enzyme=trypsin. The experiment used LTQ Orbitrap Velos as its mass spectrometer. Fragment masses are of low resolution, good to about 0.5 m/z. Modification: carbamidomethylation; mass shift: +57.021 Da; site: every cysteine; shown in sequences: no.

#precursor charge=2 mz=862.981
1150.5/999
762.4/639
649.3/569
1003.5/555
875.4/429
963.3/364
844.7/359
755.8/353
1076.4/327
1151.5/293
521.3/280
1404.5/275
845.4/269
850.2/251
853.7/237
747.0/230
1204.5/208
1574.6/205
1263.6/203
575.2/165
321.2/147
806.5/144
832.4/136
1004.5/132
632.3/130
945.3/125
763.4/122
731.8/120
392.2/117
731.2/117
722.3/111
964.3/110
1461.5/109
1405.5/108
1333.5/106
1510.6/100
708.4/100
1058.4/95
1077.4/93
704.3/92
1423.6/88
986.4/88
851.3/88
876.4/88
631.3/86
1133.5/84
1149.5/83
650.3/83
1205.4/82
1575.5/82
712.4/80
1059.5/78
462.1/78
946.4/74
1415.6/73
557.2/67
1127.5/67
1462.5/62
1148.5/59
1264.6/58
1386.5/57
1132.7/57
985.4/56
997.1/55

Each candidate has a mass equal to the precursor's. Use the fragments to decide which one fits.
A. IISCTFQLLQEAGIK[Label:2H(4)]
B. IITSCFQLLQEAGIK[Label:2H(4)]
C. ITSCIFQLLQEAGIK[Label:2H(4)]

Candidate C, ITSCIFQLLQEAGIK[Label:2H(4)]. Matching the b and y ions to the spectrum gives 19 for A, 19 for B and 26 for C.

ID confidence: 99%
Peaks accounted for:
- 321.2: y3
- 392.2: y4
- 521.3: y5
- 649.3: y6
- 762.4: y7
- 875.4: y8
- 1003.5: y9
- 1150.5: y10
- 1263.6: y11
- 1423.6: y12
- 712.4: y12^2
- 1510.6: y13
- 755.8: y13^2
- 806.5: y14^2
- 462.1: b4
- 575.2: b5
- 722.3: b6
- 850.2: b7
- 963.3: b8
- 1076.4: b9
- 1204.5: b10
- 1333.5: b11
- 1404.5: b12
- 1461.5: b13
- 1574.6: b14
- 631.3: y6-H2O
- 985.4: y9-H2O
- 986.4: y9-NH3
- 1132.7: y10-H2O
- 1133.5: y10-NH3
- 747.0: y13-H2O^2
- 557.2: b5-H2O
- 704.3: b6-H2O
- 832.4: b7-H2O
- 945.3: b8-H2O
- 1058.4: b9-H2O
- 1386.5: b12-H2O
- 632.3: y11^2 or y6-NH3
- 853.7: precursor-H2O^2
- 650.3: y6 iso1
- 763.4: y7 iso1
- 851.3: b7 iso1
- 876.4: y8 iso1
- 964.3: b8 iso1
- 1004.5: y9 iso1
- 1077.4: b9 iso1
- 1151.5: y10 iso1
- 1205.4: b10 iso1
- 1264.6: y11 iso1
- 1405.5: b12 iso1
- 1462.5: b13 iso1
- 1575.5: b14 iso1